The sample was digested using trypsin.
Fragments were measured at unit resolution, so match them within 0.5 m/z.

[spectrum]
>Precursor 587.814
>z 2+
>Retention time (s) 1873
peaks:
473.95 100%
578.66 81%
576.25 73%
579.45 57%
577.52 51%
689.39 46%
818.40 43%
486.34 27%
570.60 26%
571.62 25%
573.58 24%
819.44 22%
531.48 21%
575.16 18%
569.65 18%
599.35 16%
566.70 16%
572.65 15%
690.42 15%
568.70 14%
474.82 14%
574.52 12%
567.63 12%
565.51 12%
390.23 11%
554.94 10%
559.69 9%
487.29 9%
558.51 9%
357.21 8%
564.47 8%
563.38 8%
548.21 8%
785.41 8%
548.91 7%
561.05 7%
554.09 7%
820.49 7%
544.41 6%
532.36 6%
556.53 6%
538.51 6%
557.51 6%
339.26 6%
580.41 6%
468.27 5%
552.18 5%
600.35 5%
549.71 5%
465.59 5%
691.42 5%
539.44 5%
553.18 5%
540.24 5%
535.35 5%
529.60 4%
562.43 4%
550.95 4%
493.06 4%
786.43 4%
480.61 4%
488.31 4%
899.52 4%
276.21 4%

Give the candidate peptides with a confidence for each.
LDKEIWNTR (confidence 99%)

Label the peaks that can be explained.
276.21 is y2, 390.23 is y3, 576.25 is y4, 689.39 is y5, 818.40 is y6, 473.95 is y7 2+, 531.48 is y8 2+, 357.21 is b3, 486.34 is b4, 599.35 is b5, 785.41 is b6, 899.52 is b7, 339.26 is b3-H2O, 468.27 is b4-H2O, 578.66 is prec-H2O 2+, 487.29 is b4 isotope, 600.35 is b5 isotope, 690.42 is y5 isotope, 786.43 is b6 isotope, 819.44 is y6 isotope

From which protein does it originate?
Protein B (P09879, Streptococcus agalactiae), residues 162 to 170; number of other genes with the same peptide: 4.

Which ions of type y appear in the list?
y2, y3, y4, y5, y6, y7 and y8.

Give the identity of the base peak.
That peak, m/z 473.95, is y7 2+: the last 7 residues (KEIWNTR), charge 2+.